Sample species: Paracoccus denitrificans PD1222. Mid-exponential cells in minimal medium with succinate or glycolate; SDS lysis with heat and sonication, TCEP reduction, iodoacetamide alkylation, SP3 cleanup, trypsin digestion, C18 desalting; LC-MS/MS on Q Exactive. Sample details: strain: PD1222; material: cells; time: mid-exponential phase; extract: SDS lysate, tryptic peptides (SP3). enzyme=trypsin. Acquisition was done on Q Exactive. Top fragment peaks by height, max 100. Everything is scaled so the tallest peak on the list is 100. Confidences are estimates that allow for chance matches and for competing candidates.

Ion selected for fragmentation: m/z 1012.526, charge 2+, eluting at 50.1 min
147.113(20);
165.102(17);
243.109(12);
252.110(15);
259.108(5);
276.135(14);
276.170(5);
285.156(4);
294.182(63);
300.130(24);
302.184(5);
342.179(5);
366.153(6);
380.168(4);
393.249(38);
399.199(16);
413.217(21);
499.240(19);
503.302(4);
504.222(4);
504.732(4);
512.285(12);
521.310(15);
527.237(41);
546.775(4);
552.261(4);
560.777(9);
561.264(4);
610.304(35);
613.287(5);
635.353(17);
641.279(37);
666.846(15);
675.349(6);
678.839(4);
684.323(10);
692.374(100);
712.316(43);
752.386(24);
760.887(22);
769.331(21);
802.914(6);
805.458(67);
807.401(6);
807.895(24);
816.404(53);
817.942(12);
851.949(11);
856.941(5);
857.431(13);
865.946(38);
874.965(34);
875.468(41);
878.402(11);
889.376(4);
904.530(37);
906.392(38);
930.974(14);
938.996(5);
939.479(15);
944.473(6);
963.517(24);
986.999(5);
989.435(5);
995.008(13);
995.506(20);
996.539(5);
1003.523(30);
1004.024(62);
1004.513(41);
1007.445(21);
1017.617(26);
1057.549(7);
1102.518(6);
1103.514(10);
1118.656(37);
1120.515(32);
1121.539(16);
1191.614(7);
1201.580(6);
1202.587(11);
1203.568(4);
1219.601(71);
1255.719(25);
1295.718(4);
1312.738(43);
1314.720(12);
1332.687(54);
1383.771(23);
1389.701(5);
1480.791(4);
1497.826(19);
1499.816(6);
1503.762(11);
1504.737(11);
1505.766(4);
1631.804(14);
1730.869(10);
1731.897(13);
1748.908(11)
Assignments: y1 147.11, NQ internal 243.11, HN internal 252.11, b2-NH3 259.11, b2 276.14, y2-H2O 276.17, IGN internal 285.16, y2 294.18, GNQ internal 300.13, NQV internal 342.18, GGHN internal 366.15, QGGH internal 380.17, y3 393.25, GNQV internal 399.20, IGNQ internal 413.22, a5 499.24, y4-H2O 503.30, b10++ 504.22, y4 521.31, b5 527.24, b11-NH3++ 552.26, b11++ 560.78, b12++ 610.30, a6 613.29, y5 635.35, b6 641.28, b13++ 666.85, y6-NH3 675.35, a7 684.32, y6 692.37, b7 712.32, b15++ 752.39, b8 769.33, y7 805.46, b16-H2O++ 807.40, b16-NH3++ 807.90, b16++ 816.40, y15++ 817.94, b17-H2O++ 856.94, b17-NH3++ 857.43, b17++ 865.95, y17++ 874.97, y17++ 13C 875.47, a9 878.40, b9-NH3 889.38, y8 904.53, b9 906.39, b18-NH3++ 930.97, y18++ 939.00, b18++ 939.48, b10-H2O 989.44, parent-H2O++ 1003.52, parent-NH3++ 1004.02, b10 1007.45, y9 1017.62, b11-H2O 1102.52, b11-NH3 1103.51, y10 1118.66, b11 1120.52, b12-H2O 1201.58, b12-NH3 1202.59, b12 1219.60, y11 1255.72, y12-NH3 1295.72, y12 1312.74, b13 1332.69, y13 1383.77, b14 1389.70, y14-NH3 1480.79, y14 1497.83, b15 1503.76, b16 1631.80, b17 1730.87, y17-NH3 1731.90, y17 1748.91
Interpretation: FQGGHNAGHTLVIGNQVFK
Chance of being right: 99%
PTMs: none
Chemical formula: C91H138N28O25
Calculated monoisotopic mass: 2023.0388 Da
Intensity explained: 86%
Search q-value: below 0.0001
From protein: Adenylosuccinate synthetase (purA, A1AZM1)
Taxon: Paracoccus denitrificans
Neutral mass: 2023.037 Da